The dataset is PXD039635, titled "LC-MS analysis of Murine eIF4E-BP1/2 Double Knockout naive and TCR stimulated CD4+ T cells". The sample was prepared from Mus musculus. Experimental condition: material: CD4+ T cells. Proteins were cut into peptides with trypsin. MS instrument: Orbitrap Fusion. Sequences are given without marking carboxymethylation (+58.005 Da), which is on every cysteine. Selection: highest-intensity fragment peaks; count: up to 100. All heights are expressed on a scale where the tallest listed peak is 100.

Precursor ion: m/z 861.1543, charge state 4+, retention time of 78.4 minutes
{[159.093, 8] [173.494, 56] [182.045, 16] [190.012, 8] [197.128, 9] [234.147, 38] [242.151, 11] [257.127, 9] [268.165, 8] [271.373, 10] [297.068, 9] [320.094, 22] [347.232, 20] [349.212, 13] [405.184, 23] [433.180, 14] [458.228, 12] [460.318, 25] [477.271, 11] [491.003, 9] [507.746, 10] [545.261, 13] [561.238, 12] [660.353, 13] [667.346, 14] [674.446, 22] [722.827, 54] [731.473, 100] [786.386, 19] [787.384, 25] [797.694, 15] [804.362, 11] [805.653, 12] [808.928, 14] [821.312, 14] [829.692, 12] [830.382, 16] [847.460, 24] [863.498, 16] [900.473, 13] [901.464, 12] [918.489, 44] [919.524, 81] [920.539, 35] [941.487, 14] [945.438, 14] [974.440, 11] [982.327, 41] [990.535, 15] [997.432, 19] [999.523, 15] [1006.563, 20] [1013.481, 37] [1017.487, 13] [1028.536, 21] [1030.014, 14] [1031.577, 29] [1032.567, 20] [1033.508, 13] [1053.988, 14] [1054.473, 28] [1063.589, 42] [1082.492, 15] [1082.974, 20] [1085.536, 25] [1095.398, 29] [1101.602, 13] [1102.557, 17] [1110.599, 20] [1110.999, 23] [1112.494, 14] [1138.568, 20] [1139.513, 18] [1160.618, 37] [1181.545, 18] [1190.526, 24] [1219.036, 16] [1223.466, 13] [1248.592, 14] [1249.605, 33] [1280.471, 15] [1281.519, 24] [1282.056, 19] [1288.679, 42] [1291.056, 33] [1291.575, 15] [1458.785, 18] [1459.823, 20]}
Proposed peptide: KEAESCDCLQGFQLTHSLGGGTGSGMGTLLISK
ID confidence: secure, 99%
Not ruled out: none
Calculated mass: 3440.5898 Da; Intensity explained: 33%; Backbone bonds with an ion: 20 of 32; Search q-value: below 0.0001; Precursor neutral mass: 3440.588 Da; Residues whose order the peaks leave open: K1-E4, C6-D7, F12-S17, G25-M26, T28-L29, S32-K33
Peak identities:
731.473,y(7)
919.524,y(9)
1063.589,y(11)
982.327,b(8)
234.147,y(2)
1095.398,b(9)
460.318,y(4)
1110.999,b(20)++
674.446,y(6)
1006.563,y(10)
347.232,y(3)
1282.056,b(25)-NH3++
997.432,b(17)++
1139.513,b(21)++
1082.492,b(19)++
999.523,y(21)-NH3++
1280.471,b(11)
821.312,b(7)
1053.988,b(18)++
1223.466,b(10)
545.261,b(5)
458.228,b(4)